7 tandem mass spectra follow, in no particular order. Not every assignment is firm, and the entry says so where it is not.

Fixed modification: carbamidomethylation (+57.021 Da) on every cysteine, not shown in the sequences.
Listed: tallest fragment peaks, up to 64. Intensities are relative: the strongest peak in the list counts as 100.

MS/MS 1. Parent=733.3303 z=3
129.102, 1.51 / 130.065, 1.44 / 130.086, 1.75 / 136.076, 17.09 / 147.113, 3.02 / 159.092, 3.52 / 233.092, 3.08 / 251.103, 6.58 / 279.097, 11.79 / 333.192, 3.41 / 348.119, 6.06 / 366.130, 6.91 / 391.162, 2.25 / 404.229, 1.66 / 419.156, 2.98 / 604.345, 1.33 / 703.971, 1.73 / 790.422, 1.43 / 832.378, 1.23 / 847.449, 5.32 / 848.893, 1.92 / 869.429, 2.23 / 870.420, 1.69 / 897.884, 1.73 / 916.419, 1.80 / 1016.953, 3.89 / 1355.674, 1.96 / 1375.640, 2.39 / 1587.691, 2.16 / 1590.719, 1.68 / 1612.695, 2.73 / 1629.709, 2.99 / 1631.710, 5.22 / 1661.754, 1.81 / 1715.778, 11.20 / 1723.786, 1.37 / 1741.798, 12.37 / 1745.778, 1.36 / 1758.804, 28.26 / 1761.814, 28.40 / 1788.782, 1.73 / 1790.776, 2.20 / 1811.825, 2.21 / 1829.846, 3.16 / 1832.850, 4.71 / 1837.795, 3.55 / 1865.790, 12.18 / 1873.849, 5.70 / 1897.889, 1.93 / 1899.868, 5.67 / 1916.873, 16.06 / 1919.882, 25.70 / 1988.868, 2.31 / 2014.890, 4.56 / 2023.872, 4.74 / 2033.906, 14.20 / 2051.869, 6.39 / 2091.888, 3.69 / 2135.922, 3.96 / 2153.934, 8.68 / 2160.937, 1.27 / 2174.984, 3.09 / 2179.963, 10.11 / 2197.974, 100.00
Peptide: none found
Neutral mass: 2196.969 Da

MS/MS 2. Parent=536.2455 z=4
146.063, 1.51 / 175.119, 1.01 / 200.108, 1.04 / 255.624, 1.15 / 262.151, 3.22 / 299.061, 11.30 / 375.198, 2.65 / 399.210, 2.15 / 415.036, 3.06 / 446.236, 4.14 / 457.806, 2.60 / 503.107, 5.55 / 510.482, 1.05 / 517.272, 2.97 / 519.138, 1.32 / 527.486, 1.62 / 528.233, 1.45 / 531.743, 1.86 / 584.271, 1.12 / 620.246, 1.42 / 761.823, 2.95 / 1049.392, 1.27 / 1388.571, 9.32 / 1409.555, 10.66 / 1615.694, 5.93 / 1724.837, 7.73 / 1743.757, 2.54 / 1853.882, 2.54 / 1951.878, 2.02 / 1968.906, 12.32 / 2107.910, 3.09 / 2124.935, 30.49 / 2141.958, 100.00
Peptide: MDEPS(+79.97)PLAQPLELNQHSR (0.30)
Neutral mass: 2140.953 Da
Ion assignments: 175.119 [y1], 262.151 [y2], 399.210 [y3], 200.108 [y3++], 1049.392 [b9], 1388.571 [b12], 1615.694 [b14], 1743.757 [b15], 255.624 [y4-NH3++], 531.743 [p-H2O++++], 2141.958 [p]

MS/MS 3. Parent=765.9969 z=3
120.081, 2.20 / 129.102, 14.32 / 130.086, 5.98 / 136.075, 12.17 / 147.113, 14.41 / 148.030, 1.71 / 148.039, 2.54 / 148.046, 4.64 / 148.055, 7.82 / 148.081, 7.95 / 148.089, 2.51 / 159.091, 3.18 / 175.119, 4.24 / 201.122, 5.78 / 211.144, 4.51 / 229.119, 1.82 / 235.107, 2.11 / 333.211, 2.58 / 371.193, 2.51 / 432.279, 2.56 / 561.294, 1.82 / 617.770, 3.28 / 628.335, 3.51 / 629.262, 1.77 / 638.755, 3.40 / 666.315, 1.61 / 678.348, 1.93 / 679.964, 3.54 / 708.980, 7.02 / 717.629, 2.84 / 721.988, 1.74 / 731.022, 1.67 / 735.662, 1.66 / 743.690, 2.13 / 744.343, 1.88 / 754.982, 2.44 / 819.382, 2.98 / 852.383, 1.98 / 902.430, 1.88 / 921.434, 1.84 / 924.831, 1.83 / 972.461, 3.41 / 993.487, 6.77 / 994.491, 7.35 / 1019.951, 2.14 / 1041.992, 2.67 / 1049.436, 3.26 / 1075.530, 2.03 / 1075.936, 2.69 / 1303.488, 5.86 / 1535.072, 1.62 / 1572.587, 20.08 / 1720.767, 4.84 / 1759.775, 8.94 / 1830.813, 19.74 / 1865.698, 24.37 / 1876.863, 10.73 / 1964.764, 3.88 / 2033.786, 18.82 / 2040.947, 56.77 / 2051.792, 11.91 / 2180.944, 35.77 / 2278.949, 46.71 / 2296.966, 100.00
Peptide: DGSCGVAYVVQEPGDYEVSVK + a calcium ion in place of two protons (+37.947 Da) (site open) (0.40)
Neutral mass: 2294.969 Da
Ion assignments: 147.113 [y1], 333.211 [y3], 432.279 [y4], 993.487 [y9], 1720.767 [y15], 1876.863 [y17], 2180.944 [y20], 1303.488 [b12], 1572.587 [b15], 129.102 [y1-H2O], 130.086 [y1-NH3], 852.383 [y15-NH3++], 2033.786 [b19-NH3], 136.075 [imm(Y)], 994.491 [y9 M+1]

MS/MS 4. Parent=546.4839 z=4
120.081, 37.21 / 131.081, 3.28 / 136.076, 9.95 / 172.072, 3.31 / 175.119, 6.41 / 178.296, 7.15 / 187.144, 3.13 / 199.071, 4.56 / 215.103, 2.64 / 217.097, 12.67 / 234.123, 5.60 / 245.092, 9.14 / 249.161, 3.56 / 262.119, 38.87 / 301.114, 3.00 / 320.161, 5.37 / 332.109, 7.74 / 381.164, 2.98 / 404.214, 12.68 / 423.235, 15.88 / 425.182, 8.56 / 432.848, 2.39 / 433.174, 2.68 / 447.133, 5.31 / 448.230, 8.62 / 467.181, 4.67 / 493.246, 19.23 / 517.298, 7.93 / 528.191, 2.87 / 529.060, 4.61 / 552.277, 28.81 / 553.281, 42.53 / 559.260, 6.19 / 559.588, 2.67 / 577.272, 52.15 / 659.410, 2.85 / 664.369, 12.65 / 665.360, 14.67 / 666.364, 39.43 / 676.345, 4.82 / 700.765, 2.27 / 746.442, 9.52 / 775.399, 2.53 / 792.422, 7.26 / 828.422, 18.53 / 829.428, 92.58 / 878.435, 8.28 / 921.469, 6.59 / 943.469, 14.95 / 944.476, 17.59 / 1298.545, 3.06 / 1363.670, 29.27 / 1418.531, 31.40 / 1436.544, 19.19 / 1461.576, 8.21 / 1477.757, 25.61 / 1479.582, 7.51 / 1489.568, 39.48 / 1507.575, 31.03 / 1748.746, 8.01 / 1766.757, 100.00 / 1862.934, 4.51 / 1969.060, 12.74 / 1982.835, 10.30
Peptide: EATDPRPCEVENAVESWR, carrying a calcium ion in place of two protons (+37.947 Da) at an undetermined site (0.40)
Neutral mass: 2181.906 Da
Ion assignments: 175.119 [y1], 448.230 [y3], 577.272 [y4], 676.345 [y5], 1766.757 [y14], 1982.835 [y16], 1436.544 [b12], 1507.575 [b13], 559.260 [y4-H2O], 1748.746 [y14-H2O], 1418.531 [b12-H2O], 1489.568 [b13-H2O], 1479.582 [a13]

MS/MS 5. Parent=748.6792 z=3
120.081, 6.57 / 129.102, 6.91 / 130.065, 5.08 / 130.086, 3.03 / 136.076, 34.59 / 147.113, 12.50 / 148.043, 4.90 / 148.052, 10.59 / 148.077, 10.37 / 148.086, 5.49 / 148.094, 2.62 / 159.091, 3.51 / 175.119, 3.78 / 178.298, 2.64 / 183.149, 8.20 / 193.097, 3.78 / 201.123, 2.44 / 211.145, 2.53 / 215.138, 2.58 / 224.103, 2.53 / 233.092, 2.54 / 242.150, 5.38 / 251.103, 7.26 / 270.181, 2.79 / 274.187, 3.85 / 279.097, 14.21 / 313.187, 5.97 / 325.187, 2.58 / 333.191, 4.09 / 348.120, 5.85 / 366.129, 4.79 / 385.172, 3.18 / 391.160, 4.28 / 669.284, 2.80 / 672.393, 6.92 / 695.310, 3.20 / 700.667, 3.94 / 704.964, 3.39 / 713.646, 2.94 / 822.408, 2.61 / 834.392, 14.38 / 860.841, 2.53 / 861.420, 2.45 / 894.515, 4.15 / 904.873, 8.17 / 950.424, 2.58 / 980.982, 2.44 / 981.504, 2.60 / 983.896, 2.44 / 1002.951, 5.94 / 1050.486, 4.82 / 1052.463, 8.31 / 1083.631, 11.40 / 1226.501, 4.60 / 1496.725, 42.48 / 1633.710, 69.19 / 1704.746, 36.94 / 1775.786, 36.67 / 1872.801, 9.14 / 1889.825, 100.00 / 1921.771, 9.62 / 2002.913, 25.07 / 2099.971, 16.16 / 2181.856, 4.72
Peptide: GSPLNAAPYGIESMSQDTEVR plus a sodium ion in place of a proton (+21.982 Da), site not determined (0.90)
Source protein: Tyrosine-protein phosphatase non-receptor type 1 (PTPN1, P18031)
Neutral mass: 2243.016 Da
Ion assignments: 175.119 [y1], 274.187 [y2], 834.392 [y7], 1052.463 [y9], 1633.710 [y14], 1704.746 [y15], 1775.786 [y16], 1889.825 [y17], 2002.913 [y18], 2099.971 [y19], 1050.486 [y19++], 1872.801 [y17-NH3], 224.103 [b3-H2O], 183.149 [internal PL-CO], 211.145 [internal PL], 325.187 [internal PLN], 669.284 [internal PYGIE(+21.98)S], 136.076 [imm(Y)]

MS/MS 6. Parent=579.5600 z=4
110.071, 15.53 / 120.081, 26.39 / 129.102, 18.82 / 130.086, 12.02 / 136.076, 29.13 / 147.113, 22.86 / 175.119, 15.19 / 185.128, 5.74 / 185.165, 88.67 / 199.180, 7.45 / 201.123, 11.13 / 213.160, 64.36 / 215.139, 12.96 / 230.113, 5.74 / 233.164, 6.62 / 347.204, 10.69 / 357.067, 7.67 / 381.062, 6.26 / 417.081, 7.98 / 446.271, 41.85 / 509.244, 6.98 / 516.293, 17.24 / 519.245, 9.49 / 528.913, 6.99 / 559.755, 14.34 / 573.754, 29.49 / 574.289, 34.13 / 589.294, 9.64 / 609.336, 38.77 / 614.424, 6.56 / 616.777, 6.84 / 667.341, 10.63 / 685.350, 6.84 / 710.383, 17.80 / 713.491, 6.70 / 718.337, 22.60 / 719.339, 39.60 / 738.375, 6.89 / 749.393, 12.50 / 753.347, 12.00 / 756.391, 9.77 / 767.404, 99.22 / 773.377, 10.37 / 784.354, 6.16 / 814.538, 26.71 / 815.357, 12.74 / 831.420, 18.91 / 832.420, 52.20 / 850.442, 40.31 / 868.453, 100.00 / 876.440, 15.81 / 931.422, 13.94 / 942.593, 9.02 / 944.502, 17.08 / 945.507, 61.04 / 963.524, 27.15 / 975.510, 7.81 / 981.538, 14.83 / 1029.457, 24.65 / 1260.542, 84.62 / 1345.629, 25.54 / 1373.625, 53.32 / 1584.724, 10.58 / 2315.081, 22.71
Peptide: M(+15.99)PLATSTD(-18.01)HGHNLQTVQLLIK (0.15); else M(+15.99)PLAT(-18.01)STDHGHNLQTVQLLIK (0.05); else M(+15.99)PLATST(-18.01)DHGHNLQTVQLLIK (0.05); else M(+15.99)PLATS(-18.01)TDHGHNLQTVQLLIK (0.05)
The peaks do not settle the modification site.
Neutral mass: 2314.211 Da
Ion assignments, assuming the first: 147.113 [y1], 614.424 [y5], 713.491 [y6], 814.538 [y7], 942.593 [y8], 718.337 [b7], 815.357 [b8], 573.754 [b11++], 1260.542 [b12], 1373.625 [b13], 129.102 [y1-H2O], 130.086 [y1-NH3], 1584.724 [b15-H2O], 1345.629 [a13], 110.071 [imm(H)]

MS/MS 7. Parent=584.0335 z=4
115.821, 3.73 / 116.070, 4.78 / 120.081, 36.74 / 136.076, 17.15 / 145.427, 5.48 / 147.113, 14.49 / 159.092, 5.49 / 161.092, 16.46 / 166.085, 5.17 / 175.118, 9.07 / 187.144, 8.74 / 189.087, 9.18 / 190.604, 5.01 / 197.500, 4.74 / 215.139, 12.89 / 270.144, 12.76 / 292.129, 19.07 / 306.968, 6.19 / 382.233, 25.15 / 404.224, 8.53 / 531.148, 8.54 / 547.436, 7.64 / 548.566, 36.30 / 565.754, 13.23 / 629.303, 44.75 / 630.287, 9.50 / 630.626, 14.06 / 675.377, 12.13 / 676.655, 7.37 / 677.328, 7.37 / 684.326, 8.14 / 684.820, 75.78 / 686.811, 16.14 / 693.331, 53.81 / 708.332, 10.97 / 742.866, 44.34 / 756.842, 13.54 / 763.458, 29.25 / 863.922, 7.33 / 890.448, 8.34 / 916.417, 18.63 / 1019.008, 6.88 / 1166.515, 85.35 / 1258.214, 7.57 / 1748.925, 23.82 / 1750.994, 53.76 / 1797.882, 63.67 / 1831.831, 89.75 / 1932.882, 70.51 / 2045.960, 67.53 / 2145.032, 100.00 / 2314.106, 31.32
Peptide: STVLTPMFVETQASQGTLQTR, carrying a calcium ion in place of two protons (+37.947 Da) at an undetermined site (0.40)
Neutral mass: 2332.105 Da
Ion assignments: 175.118 [y1], 404.224 [y3], 675.377 [y6], 1831.831 [y16], 916.417 [y16++], 1932.882 [y17], 2045.960 [y18], 2145.032 [y19], 189.087 [b2], 270.144 [b3-H2O], 161.092 [a2], 120.081 [imm(F)]

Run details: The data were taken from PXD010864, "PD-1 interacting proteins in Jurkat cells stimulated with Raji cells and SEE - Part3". Organism(s): Homo sapiens. Protein digestion was performed with trypsin. Mass spectrometer: Orbitrap Fusion Lumos. Note that fragments of known charge are reported as if singly charged.